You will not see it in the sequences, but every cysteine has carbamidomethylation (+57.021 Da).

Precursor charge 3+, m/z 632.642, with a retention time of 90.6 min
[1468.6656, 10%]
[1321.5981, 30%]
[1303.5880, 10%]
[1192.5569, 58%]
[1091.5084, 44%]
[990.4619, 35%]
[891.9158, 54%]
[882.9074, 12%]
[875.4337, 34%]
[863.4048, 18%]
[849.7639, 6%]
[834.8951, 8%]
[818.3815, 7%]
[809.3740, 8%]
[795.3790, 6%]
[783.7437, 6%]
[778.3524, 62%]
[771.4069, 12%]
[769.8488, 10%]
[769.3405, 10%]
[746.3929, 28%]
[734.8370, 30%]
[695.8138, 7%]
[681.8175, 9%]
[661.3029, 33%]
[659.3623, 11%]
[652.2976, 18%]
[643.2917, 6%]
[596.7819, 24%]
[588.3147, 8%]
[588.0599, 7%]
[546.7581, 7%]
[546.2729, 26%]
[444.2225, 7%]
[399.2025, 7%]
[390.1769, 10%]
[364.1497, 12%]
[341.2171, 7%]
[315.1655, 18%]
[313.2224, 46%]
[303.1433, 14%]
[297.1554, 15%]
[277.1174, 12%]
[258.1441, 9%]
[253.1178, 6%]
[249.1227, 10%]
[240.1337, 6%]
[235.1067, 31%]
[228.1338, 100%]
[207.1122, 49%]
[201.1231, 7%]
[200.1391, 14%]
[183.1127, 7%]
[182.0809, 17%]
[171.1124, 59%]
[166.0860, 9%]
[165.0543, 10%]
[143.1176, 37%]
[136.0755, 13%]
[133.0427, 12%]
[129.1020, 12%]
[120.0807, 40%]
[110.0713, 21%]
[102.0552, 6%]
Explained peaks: 166.0860 y1, 303.1433 y2, 390.1769 y3, 546.2729 y4, 659.3623 y5, 746.3929 y6, 875.4337 y7, 990.4619 y8, 1091.5084 y9, 1192.5569 y10, 596.7819 y10^2+, 1321.5981 y11, 661.3029 y11^2+, 1468.6656 y12, 734.8370 y12^2+, 778.3524 y13^2+, 834.8951 y14^2+, 863.4048 y15^2+, 891.9158 y16^2+, 171.1124 b2, 228.1338 b3, 341.2171 b4, 1303.5880 y11-H2O, 652.2976 y11-H2O^2+, 769.3405 y13-H2O^2+, 882.9074 y16-H2O^2+, 143.1176 a2, 200.1391 a3, 313.2224 a4, 183.1127 int. LS-H2O, 201.1231 int. LS, 207.1122 int. SF-CO, 235.1067 int. SF, 240.1337 int. GLS-H2O, 249.1227 int. FE-CO, 258.1441 int. GLS, 277.1174 int. FE, 315.1655 int. GGLS, 364.1497 int. SFE, 102.0552 imm E, 110.0713 imm H, 120.0807 imm F, 769.8488 y13-H2O^2+ 13C
Likeliest peptide: IGGLSFETTDESLRSHF
Confidence in the match: confident
Calculated monoisotopic mass: 1894.9061 Da; Cleavages seen: 16 of 16; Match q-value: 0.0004; Order taken from the database: none

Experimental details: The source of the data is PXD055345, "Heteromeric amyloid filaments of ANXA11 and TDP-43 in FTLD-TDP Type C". The sample was taken from Homo sapiens. Recorded for this sample: material: prefrontal cortex, sarkosyl-insoluble filament extract; clinical group: FTLD-TDP type C; extract: sarkosyl-insoluble, chymotrypsin digest; fraction: 5. The proteins underwent chymotrypsin digestion. Precursors were fragmented using HCD; instrument: Q Exactive Plus.